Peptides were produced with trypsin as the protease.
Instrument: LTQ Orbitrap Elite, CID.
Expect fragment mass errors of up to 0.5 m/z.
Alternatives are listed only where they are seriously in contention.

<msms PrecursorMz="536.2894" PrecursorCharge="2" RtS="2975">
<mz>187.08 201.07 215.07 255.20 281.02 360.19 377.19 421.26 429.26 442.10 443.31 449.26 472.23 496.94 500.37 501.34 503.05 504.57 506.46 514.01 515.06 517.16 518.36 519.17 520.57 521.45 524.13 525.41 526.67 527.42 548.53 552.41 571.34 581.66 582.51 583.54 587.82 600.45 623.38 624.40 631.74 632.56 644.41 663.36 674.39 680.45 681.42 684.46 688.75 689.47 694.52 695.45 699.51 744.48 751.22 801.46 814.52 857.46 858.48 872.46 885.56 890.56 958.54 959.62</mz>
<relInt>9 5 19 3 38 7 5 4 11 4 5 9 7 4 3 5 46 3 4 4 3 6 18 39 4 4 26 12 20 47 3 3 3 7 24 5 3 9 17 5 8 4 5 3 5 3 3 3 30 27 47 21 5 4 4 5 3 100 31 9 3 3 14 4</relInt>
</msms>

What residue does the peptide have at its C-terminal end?
K = lysine.

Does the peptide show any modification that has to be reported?
No, none.

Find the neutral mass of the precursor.
Taking the proton mass 1.00728 off the m/z and then multiplying by 2 gives 1070.564 Da.

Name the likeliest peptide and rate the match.
ITYAVFTEK
Probability correct: 99%

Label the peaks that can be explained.
187.08 (a_2), 215.07 (b_2), 377.19 (y_3), 421.26 (a_4), 429.26 (y_7^2), 449.26 (b_4), 527.42 (precursor-H2O^2), 623.38 (y_5), 624.40 (y_5 M+1), 694.52 (y_6), 695.45 (b_6), 857.46 (y_7), 858.48 (y_7 M+1), 958.54 (y_8), 959.62 (y_8 M+1)

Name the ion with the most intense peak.
The peak at m/z 857.46 comes from y_7, that is, the last 7 residues (YAVFTEK), charge 1+.